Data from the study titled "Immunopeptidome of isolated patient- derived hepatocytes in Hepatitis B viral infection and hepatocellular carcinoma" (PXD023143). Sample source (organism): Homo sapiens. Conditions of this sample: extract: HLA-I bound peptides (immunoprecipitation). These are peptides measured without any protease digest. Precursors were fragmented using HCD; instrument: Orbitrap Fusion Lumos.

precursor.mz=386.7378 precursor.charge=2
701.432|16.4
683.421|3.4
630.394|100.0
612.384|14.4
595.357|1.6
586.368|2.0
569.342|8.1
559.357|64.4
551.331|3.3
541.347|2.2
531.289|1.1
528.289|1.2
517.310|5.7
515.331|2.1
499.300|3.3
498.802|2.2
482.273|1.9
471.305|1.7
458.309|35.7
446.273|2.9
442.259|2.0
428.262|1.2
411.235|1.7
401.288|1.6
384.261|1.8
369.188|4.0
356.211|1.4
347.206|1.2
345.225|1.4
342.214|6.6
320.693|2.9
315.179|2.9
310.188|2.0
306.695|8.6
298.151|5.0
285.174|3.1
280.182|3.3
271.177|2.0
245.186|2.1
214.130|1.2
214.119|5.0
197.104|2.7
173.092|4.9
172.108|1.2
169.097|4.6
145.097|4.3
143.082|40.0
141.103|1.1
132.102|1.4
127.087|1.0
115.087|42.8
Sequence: AAATGRLL - 0.99
Mods: none
Theoretical neutral mass: 771.4603 Da
Precursor mass error: +1.0 ppm
Share of listed intensity explained: 84%
Bond coverage: 7 of 7
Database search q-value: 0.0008
From protein: Amyloid beta precursor like protein 2 (APLP2, Q06481)
Location: 9-16
Observed mass: 771.461 Da
Residues whose order the peaks leave open: none
Interpreted peaks:
132.10: y1+
245.19: y2+
401.29: y3+
458.31: y4+
559.36: y5+
280.18: y5++
630.39: y6+
701.43: y7+
143.08: b2+
214.12: b3+
528.29: b6+
384.26: y3-NH3+
541.35: y5-H2O+
271.18: y5-H2O++
612.38: y6-H2O+
306.70: y6-H2O++
683.42: y7-H2O+
342.21: y7-H2O++
115.09: a2+
145.10: internal AT-CO
173.09: internal AT
214.13: internal GR
315.18: internal TGR
428.26: internal TGRL